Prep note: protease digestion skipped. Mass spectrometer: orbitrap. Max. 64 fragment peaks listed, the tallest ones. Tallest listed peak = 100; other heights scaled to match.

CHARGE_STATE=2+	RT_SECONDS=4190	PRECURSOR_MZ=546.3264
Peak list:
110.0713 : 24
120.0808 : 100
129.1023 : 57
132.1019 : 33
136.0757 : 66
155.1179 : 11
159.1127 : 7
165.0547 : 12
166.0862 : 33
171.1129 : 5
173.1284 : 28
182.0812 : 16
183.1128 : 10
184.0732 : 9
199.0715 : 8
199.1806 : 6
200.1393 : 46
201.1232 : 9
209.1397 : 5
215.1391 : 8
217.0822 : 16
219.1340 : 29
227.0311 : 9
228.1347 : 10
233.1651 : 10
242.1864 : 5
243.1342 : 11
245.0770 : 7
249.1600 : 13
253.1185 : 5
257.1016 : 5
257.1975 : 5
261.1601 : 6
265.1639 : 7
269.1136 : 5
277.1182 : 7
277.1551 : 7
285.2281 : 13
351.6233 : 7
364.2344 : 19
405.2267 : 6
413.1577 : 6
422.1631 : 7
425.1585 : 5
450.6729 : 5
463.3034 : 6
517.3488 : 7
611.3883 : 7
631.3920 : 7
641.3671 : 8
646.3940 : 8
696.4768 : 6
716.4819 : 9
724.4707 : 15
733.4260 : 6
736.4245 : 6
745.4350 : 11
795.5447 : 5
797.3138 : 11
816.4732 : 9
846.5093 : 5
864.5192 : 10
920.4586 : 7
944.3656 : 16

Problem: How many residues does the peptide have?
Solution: Number of residues: 9.

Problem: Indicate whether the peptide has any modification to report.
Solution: No, none to report.

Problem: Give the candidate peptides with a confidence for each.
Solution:
#1 NLKKFIESL [highly likely]

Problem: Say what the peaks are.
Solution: 120.0808 = imm F, 132.1019 = y1, 200.1393 = a2, 201.1232 = y2-H2O, 219.1340 = y2, 228.1347 = b2, 517.3488 = LKKF internal, 631.3920 = b5, 736.4245 = y6, 846.5093 = y7-H2O, 864.5192 = y7

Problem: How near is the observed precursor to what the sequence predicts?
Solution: -0.4 ppm, based on a calculated m/z of 546.3266.

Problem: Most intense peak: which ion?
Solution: Assignment for m/z 120.0808: imm F, i.e. the immonium ion of phenylalanine.

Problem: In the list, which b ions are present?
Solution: b2 and b5.

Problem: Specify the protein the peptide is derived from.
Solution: Acyloxyacyl hydrolase (AOAH, P28039), residues 346 to 354.